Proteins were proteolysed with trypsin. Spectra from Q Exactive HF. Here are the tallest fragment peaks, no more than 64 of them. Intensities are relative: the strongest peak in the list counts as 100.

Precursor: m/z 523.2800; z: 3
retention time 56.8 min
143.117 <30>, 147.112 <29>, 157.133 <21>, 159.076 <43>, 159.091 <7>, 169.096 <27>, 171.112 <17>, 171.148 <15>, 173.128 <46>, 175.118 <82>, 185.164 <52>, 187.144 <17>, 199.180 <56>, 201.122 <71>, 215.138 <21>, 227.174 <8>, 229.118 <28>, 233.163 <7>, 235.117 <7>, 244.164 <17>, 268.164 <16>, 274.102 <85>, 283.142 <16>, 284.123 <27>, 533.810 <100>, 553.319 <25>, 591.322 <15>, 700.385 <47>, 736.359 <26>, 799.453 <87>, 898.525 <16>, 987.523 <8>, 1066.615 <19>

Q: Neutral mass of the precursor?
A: 1566.818 Da, obtained as 3 × (m/z − 1.00728).

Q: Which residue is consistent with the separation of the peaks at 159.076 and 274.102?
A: A difference of 115.026 is observed; it matches aspartate (D), residue mass 115.027.

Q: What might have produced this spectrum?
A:
1) TGDIDPAVVFHLQR, 99%

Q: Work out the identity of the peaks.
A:
* 143.117 = AV-CO internal
* 159.076 = b2
* 169.096 = PA internal
* 171.112 = AV internal
* 175.118 = y1
* 201.122 = DI-CO internal
* 229.118 = DI internal
* 268.164 = PAV internal
* 274.102 = b3
* 284.123 = DPA internal
* 533.810 = y9++
* 553.319 = y4
* 591.322 = y10++
* 700.385 = y5
* 799.453 = y6
* 898.525 = y7
* 1066.615 = y9

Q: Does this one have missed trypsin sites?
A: No missed cleavages.

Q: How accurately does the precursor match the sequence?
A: The expected m/z is 523.2791, making the error +1.7 ppm.